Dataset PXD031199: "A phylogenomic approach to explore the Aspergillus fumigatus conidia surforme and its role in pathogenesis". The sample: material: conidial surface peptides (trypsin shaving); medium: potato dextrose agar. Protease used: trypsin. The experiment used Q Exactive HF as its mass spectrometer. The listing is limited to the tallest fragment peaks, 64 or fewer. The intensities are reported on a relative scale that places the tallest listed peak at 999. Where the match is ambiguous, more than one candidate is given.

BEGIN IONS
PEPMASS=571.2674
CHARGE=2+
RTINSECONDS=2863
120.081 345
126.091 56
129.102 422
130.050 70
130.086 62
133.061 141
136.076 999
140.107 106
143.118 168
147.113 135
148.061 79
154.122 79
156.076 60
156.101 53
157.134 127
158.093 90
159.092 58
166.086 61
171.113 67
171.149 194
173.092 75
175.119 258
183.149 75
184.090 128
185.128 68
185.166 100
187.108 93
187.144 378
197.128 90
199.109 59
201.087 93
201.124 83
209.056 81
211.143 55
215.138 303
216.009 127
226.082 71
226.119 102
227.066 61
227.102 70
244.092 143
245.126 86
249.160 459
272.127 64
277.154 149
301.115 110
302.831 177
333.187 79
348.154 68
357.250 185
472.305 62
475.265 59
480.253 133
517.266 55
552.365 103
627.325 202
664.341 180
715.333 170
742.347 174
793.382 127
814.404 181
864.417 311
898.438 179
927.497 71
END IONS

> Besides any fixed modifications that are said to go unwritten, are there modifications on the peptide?
No, none to report.

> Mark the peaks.
y1 +R = 175.12, y3 +AS = 333.19, y4 +F = 480.25, y5 +F = 627.33, y6 +D = 742.35, y8 +GV = 898.44, b2 +DQ = 244.09, b3 +G = 301.12, y1-NH3 = 158.09, y2-NH3 = 245.13, b2-H2O = 226.08, b2-NH3 = 227.07, imm F = 120.08

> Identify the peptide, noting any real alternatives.
DQGVDFFASR [0.99]

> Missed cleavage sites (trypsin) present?
None were missed.

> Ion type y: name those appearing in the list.
y1, y3, y4, y5, y6 and y8.

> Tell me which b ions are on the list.
b2 and b3.